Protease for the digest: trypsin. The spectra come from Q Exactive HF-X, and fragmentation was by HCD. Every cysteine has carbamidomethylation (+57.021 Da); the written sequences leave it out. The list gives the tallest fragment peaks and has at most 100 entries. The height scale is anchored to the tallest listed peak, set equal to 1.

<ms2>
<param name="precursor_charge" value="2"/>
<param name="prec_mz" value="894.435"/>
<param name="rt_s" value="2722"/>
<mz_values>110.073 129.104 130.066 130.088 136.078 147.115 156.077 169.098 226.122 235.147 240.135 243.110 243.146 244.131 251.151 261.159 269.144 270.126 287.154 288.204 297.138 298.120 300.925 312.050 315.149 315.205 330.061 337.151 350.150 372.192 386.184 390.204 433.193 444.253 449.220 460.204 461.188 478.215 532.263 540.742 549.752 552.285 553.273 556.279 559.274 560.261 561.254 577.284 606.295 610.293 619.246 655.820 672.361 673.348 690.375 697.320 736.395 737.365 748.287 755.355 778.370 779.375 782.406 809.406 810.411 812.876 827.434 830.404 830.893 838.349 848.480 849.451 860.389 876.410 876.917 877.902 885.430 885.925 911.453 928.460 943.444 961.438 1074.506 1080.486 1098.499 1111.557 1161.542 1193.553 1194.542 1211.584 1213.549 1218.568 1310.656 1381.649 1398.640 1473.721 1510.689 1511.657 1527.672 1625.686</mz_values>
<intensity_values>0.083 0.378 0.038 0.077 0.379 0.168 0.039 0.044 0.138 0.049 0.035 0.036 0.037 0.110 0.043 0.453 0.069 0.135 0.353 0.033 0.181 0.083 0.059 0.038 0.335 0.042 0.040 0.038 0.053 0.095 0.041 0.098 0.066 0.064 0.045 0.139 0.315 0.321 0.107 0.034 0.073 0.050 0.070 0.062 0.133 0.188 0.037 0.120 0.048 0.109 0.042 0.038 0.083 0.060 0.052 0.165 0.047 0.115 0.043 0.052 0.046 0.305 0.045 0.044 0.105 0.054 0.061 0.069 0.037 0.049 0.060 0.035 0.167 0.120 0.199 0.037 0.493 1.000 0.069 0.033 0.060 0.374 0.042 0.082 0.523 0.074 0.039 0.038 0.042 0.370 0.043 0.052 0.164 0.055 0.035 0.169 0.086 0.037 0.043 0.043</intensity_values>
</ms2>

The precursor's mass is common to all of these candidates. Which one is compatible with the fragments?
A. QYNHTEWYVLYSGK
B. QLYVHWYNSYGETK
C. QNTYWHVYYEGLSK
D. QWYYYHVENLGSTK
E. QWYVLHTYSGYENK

Candidate E. Matched b and y fragment ions: 2 for A, 4 for B, 3 for C, 8 for D and 20 for E.

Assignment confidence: 99%
Peak identities: 885.93 (parent-NH3++) | 1098.50 (y9+) | 885.43 (parent-H2O++) | 261.16 (y2+) | 136.08 (Y immonium) | 129.10 (y1-H2O+) | 961.44 (y8+) | 1211.58 (y10+) | 287.15 (a2+) | 315.15 (b2+) | 478.22 (b3+) | 461.19 (b3-NH3+) | 560.26 (b4-NH3+) | 297.14 (b2-H2O+) | 1473.72 (y12+) | 147.12 (y1+) | 860.39 (y7+) | 697.32 (y6+) | 1310.66 (y11+) | 460.20 (b3-H2O+) | 559.27 (b4-H2O+) | 577.28 (b4+) | 737.37 (y12++) | 244.13 (y2-NH3+) | 610.29 (y5+) | 810.41 (b6-NH3+) | 390.20 (y3+) | 372.19 (y3-H2O+) | 1510.69 (b12-NH3+) | 298.12 (b2-NH3+) | 672.36 (b5-H2O+) | 110.07 (H immonium) | 1080.49 (y9-H2O+) | 130.09 (y1-NH3+) | 549.75 (y9++) | 553.27 (y4+) | 830.40 (y13++) | 911.45 (b7-NH3+) | 827.43 (b6+) | 673.35 (b5-NH3+) | 1381.65 (b11-NH3+) | 812.88 (b13-NH3++) | 1218.57 (b10-NH3+) | 690.38 (b5+) | 755.36 (b12-H2O++) | 606.30 (y10++) | 449.22 (int(WYV)) | 251.15 (int(LH)) | 1074.51 (b8-NH3+) | 1161.54 (b9-NH3+) | 243.15 (y2-H2O+) | 540.74 (y9-H2O++)